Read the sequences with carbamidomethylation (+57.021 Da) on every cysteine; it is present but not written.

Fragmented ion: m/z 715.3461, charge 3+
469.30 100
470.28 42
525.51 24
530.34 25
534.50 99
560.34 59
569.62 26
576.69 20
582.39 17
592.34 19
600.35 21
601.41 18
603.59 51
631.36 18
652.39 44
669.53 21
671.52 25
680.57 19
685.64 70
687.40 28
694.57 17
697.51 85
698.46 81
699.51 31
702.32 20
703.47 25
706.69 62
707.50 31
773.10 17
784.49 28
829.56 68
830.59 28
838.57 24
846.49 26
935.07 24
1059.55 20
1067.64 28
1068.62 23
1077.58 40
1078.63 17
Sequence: AGGTVDVM[+15.9949]TGTAPDADTVPQPK (high)
Mass error: +2.9 ppm; Intensity explained: 41%; Cleavages seen: 5 of 21; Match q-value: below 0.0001; Precursor neutral mass: 2143.016 Da
Ion assignments: 469.30: y4+; 470.28: y4+ iso1; 530.34: b12-H2O++; 534.50: y10++; 582.39: b7-H2O+; 600.35: b7+; 669.53: y6+; 773.10: y15++; 784.49: y7+; 829.56: b18-H2O++; 838.57: b18++ or y8-NH3+; 1059.55: b12-H2O+; 1067.64: y10+; 1068.62: y10+ iso1; 1077.58: b12+; 1078.63: b12+ iso1

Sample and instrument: Organism: Cutibacterium granulosum DSM 20700. Protein cleavage by trypsin. Fragmentation by CID; spectra measured on Orbitrap Fusion Lumos. MS2 resolution: low (0.5 m/z tolerance).